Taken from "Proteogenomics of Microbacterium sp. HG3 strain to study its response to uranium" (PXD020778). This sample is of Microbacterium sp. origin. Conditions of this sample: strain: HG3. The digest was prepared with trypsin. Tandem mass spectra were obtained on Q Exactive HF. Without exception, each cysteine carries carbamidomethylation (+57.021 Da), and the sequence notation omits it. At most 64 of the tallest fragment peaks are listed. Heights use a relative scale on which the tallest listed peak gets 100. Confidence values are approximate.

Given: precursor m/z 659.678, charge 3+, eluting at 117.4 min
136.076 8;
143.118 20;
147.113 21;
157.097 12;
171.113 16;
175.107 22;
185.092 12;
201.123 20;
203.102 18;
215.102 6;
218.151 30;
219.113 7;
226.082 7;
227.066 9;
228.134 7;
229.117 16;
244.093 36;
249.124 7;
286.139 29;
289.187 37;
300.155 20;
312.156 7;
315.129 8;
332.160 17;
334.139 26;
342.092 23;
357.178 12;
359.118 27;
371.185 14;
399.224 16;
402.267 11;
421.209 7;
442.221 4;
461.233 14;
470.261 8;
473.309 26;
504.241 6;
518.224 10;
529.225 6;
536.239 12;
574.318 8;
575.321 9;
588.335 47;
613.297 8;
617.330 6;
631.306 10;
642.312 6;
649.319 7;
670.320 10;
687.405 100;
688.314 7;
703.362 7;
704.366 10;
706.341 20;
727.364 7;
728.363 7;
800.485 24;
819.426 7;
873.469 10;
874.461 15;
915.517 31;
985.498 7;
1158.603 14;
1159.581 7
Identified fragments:
147.113: y1+ +K
218.151: y2+ +A
289.187: y3+ +A
402.267: y4+ +L
473.309: y5+ +A
588.335: y6+ +D
687.405: y7+ +V
800.485: y8+ +I
915.517: y9+ +D
1158.603: y11+ +DQ
203.102: b2+ +TT
421.209: b4+ +FA
536.239: b5+ +D
649.319: b6+ +L
706.341: b7+ +G
819.426: b8+ +I
201.123: y2-NH3+
185.092: b2-H2O+
332.160: b3-H2O+
518.224: b5-H2O+
631.306: b6-H2O+
175.107: a2+
143.118: internal LG-CO
171.113: internal LG
215.102: internal VD
219.113: internal FA
229.117: internal DL
244.093: internal DQ
249.124: internal TF
286.139: internal DLG
300.155: internal ADL
334.139: internal FAD
357.178: internal IDQ
359.118: internal DQD
399.224: internal DLGI
Possible sequences: {"TTFADLGIDQDIVDALAAK": "99%"}
Intensity explained: 74%; Backbone bonds with an ion: 15 of 18; Residues whose order the peaks leave open: F3-A4, D9-Q10
Likely interfering peptide: VGAADLAEFVQGLEIGDAAK/3 at m/z 658.68, with b2+ 157.097, b3+ 228.134, y5+ 461.233, y6+ 574.318, y7+ 703.362, b8+ 727.364, y9+ 873.469